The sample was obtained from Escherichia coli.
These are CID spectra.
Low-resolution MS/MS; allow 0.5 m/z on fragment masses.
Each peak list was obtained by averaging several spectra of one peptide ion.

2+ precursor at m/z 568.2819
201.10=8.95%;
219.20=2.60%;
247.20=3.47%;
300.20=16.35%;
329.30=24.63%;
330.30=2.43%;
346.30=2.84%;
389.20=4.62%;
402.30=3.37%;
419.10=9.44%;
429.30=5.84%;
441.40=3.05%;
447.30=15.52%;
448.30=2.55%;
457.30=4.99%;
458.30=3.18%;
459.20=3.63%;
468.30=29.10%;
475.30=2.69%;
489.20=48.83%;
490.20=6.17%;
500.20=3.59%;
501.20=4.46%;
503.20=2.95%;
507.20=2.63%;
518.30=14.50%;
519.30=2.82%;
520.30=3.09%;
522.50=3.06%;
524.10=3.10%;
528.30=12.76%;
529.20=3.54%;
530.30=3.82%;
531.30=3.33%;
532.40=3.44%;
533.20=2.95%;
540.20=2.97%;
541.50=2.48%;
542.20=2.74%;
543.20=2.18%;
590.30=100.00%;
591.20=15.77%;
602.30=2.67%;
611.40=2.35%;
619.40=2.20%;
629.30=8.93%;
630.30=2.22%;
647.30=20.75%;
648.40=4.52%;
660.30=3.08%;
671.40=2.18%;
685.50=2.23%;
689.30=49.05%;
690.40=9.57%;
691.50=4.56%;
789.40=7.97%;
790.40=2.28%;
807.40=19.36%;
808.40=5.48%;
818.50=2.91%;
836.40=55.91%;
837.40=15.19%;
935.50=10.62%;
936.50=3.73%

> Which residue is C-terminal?
Arginine [R].

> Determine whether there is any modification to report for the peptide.
Yes. Modification entry: carbamidomethylation on C7.

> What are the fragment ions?
y3+	329.30
y4+	489.20
y5+	590.30
y6+	689.30
y7+	836.40
y8+	935.50
y8++	468.30
b2+	201.10
b3+	300.20
b4+	447.30
b6+	647.30
b7+	807.40
y6-H2O+	671.40
y7-H2O+	818.50
b4-H2O+	429.30
b5-H2O+	528.30
b6-H2O+	629.30
b7-H2O+	789.40
a5+	518.30
a6+	619.40
b4+ M+1	448.30
y4+ M+1	490.20
b5-H2O+ M+1	529.20
y5+ M+1	591.20
b6-H2O+ M+1	630.30
b6+ M+1	648.40
y6+ M+1	690.40
b7-H2O+ M+1	790.40
b7+ M+1	808.40
y7+ M+1	837.40
y8+ M+1	936.50

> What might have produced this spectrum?
AEVFVTC(cam)PGR
Est. probability: 99%

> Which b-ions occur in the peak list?
b2, b3, b4, b6 and b7.

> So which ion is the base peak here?
The peak at m/z 590.30 is y5+: the last 5 residues (TCPGR), charge 1+.